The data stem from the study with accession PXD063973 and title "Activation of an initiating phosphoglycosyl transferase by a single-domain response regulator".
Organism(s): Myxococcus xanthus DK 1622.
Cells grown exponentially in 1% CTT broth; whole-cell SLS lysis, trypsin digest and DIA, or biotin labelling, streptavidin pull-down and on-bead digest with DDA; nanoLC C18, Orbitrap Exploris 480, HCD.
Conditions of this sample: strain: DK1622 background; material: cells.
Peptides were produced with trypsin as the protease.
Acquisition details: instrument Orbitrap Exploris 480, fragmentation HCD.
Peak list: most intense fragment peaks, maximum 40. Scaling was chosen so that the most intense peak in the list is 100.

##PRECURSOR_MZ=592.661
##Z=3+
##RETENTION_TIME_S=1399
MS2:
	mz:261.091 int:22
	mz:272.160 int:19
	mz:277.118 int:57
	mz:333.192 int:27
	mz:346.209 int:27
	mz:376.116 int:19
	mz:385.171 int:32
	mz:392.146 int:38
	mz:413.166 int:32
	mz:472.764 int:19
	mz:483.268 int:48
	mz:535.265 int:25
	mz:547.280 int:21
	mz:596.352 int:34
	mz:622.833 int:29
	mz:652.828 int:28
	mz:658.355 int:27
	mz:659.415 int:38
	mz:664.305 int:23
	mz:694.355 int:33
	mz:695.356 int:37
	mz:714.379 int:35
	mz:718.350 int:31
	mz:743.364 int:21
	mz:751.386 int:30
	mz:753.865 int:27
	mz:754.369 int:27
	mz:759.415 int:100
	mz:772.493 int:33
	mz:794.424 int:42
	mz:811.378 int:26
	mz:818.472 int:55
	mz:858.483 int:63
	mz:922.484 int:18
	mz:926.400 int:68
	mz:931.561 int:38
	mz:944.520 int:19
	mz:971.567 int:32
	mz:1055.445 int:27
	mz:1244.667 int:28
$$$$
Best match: SDKAVNVMLSDTVLKR
Probability: 60%
Other candidates: n/a
Neutral mass: 1774.961 Da
Explained peaks:
818.472,y7
931.561,y8
714.379,b7
385.171,b4-NH3